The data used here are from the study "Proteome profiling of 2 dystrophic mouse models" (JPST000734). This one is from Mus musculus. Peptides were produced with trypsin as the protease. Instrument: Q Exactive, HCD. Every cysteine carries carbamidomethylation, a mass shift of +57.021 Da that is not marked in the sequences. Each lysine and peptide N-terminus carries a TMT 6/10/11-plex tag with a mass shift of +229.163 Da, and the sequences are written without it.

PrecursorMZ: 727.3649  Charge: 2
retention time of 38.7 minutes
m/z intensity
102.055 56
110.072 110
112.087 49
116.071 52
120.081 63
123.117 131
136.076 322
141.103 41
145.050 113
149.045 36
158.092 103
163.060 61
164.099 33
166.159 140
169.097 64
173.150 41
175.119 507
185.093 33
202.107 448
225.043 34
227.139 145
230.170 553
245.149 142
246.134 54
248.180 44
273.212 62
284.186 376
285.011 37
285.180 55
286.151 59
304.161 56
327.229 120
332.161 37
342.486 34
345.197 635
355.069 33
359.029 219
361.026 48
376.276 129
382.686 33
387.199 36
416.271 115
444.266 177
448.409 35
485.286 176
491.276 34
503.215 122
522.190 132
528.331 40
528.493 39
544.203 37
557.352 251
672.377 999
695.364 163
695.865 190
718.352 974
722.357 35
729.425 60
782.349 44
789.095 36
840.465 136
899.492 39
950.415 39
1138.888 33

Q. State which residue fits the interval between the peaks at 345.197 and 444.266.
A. The separation is 99.069, consistent with valine (V) at residue mass 99.068.

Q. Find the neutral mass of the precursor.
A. A neutral mass of 1452.715 Da follows from (m/z − 1.00728) × 2.

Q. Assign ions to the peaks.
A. 175.119 (y1 +R) | 304.161 (y2 +E) | 782.349 (y6) | 345.197 (b1 +D) | 444.266 (b2 +V) | 557.352 (b3 +L) | 672.377 (b4 +D) | 840.465 (b6 +PA) | 158.092 (y1-NH3) | 286.151 (y2-H2O) | 387.199 (y3-CH4SO) | 416.271 (a2) | 695.364 (parent-CH4SO(2+)) | 718.352 (parent-H2O(2+)) | 141.103 (int. PA-CO) | 169.097 (int. PA) | 332.161 (int. PAY) | 102.055 (immonium E) | 112.087 (immonium R-NH3) | 136.076 (immonium Y) | 230.170 (whole tag) | 695.865 (parent-CH4SO(2+) iso1)

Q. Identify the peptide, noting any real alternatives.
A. DVLDPAYM[Oxidation]ER
Confidence: very high, 99%

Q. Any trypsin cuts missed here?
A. Zero.

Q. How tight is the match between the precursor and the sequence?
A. +2.1 ppm, based on a calculated m/z of 727.3634.

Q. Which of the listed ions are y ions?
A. y1, y2 and y6.